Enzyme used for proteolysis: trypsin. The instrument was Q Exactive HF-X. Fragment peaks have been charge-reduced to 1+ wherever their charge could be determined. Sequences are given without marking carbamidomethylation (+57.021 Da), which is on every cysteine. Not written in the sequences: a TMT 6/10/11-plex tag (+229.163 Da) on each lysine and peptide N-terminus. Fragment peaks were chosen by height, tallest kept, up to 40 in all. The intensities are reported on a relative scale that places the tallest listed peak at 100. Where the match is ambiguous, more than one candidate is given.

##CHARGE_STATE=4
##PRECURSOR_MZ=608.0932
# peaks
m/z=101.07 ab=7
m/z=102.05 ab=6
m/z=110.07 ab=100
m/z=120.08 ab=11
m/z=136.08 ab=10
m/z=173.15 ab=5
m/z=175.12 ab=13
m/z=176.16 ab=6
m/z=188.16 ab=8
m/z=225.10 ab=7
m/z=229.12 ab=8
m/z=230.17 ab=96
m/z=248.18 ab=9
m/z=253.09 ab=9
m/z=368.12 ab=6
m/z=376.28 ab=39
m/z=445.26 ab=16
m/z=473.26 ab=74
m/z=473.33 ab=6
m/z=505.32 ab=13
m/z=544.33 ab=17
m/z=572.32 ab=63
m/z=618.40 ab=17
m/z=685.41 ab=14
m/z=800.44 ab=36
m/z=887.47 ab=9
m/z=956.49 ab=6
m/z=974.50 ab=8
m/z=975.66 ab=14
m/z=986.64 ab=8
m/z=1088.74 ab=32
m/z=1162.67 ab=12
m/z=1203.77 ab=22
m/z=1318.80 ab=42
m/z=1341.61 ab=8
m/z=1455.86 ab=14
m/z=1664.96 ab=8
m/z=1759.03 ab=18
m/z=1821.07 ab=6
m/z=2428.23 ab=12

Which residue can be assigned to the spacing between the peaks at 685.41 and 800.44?
The interval measures 115.03 and matches aspartate (D), residue mass 115.03.

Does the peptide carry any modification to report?
None to report.

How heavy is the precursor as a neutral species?
(m/z − 1.00728) × 4 = 2428.344 Da.

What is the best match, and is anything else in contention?
GGEVLDSSHDDIKLEK
P(correct): 99%

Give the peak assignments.
- 102.05: imm E
- 110.07: imm H
- 225.10: internal-SH
- 229.12: internal-EV
- 230.17: intact tag
- 253.09: internal-HD
- 368.12: internal-HDD
- 376.28: y1
- 445.26: a3
- 473.26: b3
- 505.32: y2
- 544.33: a4
- 572.32: b4
- 618.40: y3
- 685.41: b5
- 800.44: b6
- 887.47: b7
- 956.49: b8-H2O
- 974.50: b8
- 975.66: y4
- 1088.74: y5
- 1203.77: y6
- 1318.80: y7
- 1341.61: b11
- 1455.86: y8

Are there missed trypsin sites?
Total missed: 1 (after K13).

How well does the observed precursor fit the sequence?
Using the theoretical m/z of 608.0927, one obtains an error of +0.8 ppm.

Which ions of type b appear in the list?
b3, b4, b5, b6, b7, b8 and b11.